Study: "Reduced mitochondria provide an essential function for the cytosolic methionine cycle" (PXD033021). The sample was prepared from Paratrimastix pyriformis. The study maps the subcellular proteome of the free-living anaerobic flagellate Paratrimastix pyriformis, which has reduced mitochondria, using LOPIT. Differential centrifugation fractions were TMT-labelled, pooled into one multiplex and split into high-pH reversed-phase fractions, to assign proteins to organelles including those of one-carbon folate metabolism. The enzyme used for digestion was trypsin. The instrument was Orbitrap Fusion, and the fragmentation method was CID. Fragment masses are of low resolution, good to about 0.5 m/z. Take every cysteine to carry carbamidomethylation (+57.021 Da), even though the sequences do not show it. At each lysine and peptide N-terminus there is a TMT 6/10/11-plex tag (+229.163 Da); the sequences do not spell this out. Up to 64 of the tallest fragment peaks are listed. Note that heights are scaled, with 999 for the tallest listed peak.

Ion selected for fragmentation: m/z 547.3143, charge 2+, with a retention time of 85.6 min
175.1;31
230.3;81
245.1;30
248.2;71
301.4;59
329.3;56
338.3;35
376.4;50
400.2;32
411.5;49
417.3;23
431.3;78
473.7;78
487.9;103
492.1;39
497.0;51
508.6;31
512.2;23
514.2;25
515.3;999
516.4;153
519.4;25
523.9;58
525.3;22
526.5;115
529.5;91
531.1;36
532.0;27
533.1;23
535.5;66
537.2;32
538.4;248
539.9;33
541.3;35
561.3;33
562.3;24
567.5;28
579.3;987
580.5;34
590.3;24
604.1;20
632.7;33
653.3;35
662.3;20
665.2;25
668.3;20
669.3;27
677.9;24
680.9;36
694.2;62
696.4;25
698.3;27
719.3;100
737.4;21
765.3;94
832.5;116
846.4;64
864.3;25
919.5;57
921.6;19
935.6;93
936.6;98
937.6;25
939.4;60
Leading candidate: VADFGLSR (confidence 70%); VADFGISR (confidence 30%)
Mass alone cannot separate the I and L versions.
Precursor neutral mass: 1092.614 Da
Peaks accounted for, taking the likeliest candidate: 175.1 -> y1 | 245.1 -> y2-NH3 | 329.3 -> b1 | 400.2 -> b2 | 515.3 -> b3 | 516.4 -> b3 iso1 | 538.4 -> prec-H2O^2 | 561.3 -> y5-H2O | 579.3 -> y5 | 662.3 -> b4 | 694.2 -> y6 | 719.3 -> b5 | 765.3 -> y7 | 832.5 -> b6 | 919.5 -> b7